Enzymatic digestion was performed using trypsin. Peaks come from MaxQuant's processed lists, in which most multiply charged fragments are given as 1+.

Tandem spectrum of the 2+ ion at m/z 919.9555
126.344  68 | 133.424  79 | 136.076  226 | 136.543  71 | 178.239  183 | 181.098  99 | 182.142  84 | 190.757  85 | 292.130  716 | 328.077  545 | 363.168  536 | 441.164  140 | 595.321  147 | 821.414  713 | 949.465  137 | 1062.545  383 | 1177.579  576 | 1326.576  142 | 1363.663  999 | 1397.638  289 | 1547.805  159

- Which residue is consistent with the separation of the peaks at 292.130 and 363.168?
  Observed 71.038, residue mass 71.037, matched to alanine (A).

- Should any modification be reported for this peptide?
  No, none to report.

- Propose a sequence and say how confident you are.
  YQALWDLQPESLYGR
Certainty: 99%

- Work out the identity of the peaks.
  136.076	immonium Y
292.130	b2
363.168	b3
595.321	y5
821.414	y7
949.465	y8
1062.545	y9
1177.579	y10
1363.663	y11
1547.805	y13